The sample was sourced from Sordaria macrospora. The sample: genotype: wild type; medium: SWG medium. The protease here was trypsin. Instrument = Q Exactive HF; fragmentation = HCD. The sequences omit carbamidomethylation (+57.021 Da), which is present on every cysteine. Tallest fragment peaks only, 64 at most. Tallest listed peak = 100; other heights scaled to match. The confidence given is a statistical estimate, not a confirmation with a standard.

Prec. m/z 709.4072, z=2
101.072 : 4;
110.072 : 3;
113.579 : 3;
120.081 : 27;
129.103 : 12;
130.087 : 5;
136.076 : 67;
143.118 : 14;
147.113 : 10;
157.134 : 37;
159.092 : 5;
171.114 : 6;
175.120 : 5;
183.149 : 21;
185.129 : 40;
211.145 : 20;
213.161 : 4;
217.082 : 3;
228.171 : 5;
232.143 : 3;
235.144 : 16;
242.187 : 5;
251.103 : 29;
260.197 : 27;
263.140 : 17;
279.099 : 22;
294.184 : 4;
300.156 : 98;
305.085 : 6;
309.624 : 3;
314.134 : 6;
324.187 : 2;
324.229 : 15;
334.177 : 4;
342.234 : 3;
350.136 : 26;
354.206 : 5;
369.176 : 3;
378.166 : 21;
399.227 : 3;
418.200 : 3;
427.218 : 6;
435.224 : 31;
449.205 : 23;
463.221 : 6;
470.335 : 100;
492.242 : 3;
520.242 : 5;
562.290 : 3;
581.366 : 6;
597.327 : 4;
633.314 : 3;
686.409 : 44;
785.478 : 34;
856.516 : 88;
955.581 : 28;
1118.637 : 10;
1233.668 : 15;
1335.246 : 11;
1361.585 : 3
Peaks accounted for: 129.10 is y1-H2O, 130.09 is y1-NH3, 136.08 is imm(Y), 143.12 is int VA-CO, 147.11 is y1, 157.13 is a2, 171.11 is int VA, 183.15 is int PI-CO, 185.13 is b2, 211.15 is int PI, 217.08 is int SE, 235.14 is int YV-CO, 242.19 is y2-H2O, 251.10 is int DY-CO, 260.20 is y2, 263.14 is int YV, 279.10 is int DY, 300.16 is b3, 314.13 is int SEP, 324.23 is int PIL, 334.18 is int YVA, 350.14 is int ADY, 378.17 is int DYV, 427.22 is int SEPI, 435.22 is a4, 449.21 is int ADYV, 463.22 is b4, 470.34 is y4, 562.29 is b5, 581.37 is y5-H2O, 686.41 is y6, 785.48 is y7, 856.52 is y8, 955.58 is y9, 1118.64 is y10, 1233.67 is y11
Candidate sequences:
1. LADYVAVSEPILK (almost certain, 99%)
Chemical formula: C66H108N14O20
Calculated mass: 1416.7864 Da
Precursor mass error: +9.5 ppm
Explained intensity: 88%
Bond coverage: 9 of 12
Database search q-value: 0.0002
Organism: Sordaria macrospora
Measured neutral mass: 1416.800 Da